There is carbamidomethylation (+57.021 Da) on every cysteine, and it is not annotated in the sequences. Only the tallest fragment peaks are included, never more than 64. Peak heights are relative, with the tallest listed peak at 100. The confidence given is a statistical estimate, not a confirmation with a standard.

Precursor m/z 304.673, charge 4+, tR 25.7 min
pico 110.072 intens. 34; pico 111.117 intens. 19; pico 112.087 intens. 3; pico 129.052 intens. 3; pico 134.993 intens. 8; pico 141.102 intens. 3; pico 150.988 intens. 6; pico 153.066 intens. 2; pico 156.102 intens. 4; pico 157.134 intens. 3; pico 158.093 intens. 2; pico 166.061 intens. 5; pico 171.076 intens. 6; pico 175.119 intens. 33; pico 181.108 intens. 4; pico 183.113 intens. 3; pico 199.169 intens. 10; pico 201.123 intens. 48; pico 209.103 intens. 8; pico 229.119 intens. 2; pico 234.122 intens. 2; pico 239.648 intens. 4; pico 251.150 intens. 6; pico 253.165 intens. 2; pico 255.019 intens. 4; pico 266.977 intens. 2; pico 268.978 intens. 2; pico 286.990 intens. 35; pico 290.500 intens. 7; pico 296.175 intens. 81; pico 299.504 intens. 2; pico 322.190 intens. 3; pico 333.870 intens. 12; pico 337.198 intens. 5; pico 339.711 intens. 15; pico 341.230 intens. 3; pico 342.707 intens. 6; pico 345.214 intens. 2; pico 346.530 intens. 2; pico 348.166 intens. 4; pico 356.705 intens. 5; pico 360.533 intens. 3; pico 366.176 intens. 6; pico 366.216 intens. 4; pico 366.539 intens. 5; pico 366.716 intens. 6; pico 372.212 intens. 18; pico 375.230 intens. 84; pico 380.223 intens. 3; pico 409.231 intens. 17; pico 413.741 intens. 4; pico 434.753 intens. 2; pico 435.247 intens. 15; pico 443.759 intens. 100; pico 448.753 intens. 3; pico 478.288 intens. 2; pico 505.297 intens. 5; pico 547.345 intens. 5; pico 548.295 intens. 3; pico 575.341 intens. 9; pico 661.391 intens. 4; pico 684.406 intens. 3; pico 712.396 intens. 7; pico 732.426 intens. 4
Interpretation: TDIHALRPHR (very strong)
Chemical formula: C52H86N20O14
Theoretical neutral mass: 1214.6632 Da
From protein: Histidine ammonia-lyase (HAL, P42357)
Location: 350-359
Species: Homo sapiens
Neutral mass: 1214.663 Da
Explained peaks:
pico 110.072 intens. 34 <imm H>; pico 111.117 intens. 19 <n/a>; pico 112.087 intens. 3 <imm R-NH3>; pico 129.052 intens. 3 <n/a>; pico 134.993 intens. 8 <n/a>; pico 141.102 intens. 3 <n/a>; pico 150.988 intens. 6 <n/a>; pico 153.066 intens. 2 <n/a>; pico 156.102 intens. 4 <n/a>; pico 157.134 intens. 3 <n/a>; pico 158.093 intens. 2 <y1-NH3>; pico 166.061 intens. 5 <n/a>; pico 171.076 intens. 6 <n/a>; pico 175.119 intens. 33 <y1>; pico 181.108 intens. 4 <HA-CO internal>; pico 183.113 intens. 3 <n/a>; pico 199.169 intens. 10 <n/a>; pico 201.123 intens. 48 <DI-CO internal>; pico 209.103 intens. 8 <HA internal>; pico 229.119 intens. 2 <DI internal>; pico 234.122 intens. 2 <n/a>; pico 239.648 intens. 4 <n/a>; pico 251.150 intens. 6 <IH internal>; pico 253.165 intens. 2 <n/a>; pico 255.019 intens. 4 <n/a>; pico 266.977 intens. 2 <n/a>; pico 268.978 intens. 2 <n/a>; pico 286.990 intens. 35 <n/a>; pico 290.500 intens. 7 <n/a>; pico 296.175 intens. 81 <y7(3+)>; pico 299.504 intens. 2 <n/a>; pico 322.190 intens. 3 <IHA internal>; pico 333.870 intens. 12 <y8(3+)>; pico 337.198 intens. 5 <n/a>; pico 339.711 intens. 15 <y5(2+)>; pico 341.230 intens. 3 <ALR internal>; pico 342.707 intens. 6 <n/a>; pico 345.214 intens. 2 <n/a>; pico 346.530 intens. 2 <n/a>; pico 348.166 intens. 4 <n/a>; pico 356.705 intens. 5 <n/a>; pico 360.533 intens. 3 <n/a>; pico 366.176 intens. 6 <DIH internal>; pico 366.216 intens. 4 <n/a>; pico 366.539 intens. 5 <n/a>; pico 366.716 intens. 6 <y6-NH3(2+)>; pico 372.212 intens. 18 <y9(3+)>; pico 375.230 intens. 84 <y6(2+)>; pico 380.223 intens. 3 <n/a>; pico 409.231 intens. 17 <y3>; pico 413.741 intens. 4 <n/a>; pico 434.753 intens. 2 <n/a>; pico 435.247 intens. 15 <y7-NH3(2+)>; pico 443.759 intens. 100 <y7(2+)>; pico 448.753 intens. 3 <n/a>; pico 478.288 intens. 2 <HALR internal>; pico 505.297 intens. 5 <n/a>; pico 547.345 intens. 5 <n/a>; pico 548.295 intens. 3 <n/a>; pico 575.341 intens. 9 <n/a>; pico 661.391 intens. 4 <y5-NH3>; pico 684.406 intens. 3 <n/a>; pico 712.396 intens. 7 <n/a>; pico 732.426 intens. 4 <y6-NH3>

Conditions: Sampled organism(s): Homo sapiens. Fragmentation method: HCD.